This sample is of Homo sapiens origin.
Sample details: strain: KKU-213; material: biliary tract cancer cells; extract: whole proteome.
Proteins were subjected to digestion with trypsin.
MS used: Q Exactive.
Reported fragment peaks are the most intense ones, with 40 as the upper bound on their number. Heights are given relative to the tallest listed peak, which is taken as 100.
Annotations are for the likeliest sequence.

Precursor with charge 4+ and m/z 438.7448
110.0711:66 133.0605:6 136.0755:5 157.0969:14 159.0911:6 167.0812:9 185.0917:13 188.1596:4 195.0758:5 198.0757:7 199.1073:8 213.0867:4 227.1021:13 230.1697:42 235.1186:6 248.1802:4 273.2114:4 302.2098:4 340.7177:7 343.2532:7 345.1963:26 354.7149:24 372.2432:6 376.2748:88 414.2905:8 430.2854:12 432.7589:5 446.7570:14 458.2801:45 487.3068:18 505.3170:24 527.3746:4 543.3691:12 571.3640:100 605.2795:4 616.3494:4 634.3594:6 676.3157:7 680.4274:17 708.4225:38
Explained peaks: y1+ +K(tmt) (376.2748), y2+ +E (505.3170), y3+ +E (634.3594), b1+ +(tmt)-D (345.1963), b2+ +L (458.2801), b3+ +L (571.3640), b4+ +H (708.4225), b4++ (354.7149), b6++ +PS (446.7570), y2-H2O+ (487.3068), y3-H2O+ (616.3494), a2+ (430.2854), a3+ (543.3691), a4+ (680.4274), internal-PS-CO (157.0969), internal-PS-H2O (167.0812), internal-PS (185.0917), internal-PE-CO (199.1073), internal-PE (227.1021), internal-HP (235.1186), imm. H (110.0711), cleaved tag (230.1697)
Sequence: (tmt)-DLLHPSPEEEK(tmt), confident, 99%
Modified residues: a TMT 6/10/11-plex tag on the N-terminus and a TMT 6/10/11-plex tag on K11
Share of listed intensity explained: 86%
Bonds covered: 8 of 10
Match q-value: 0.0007
Organism: Homo sapiens
Order taken from the database: P5-S6, P7-E8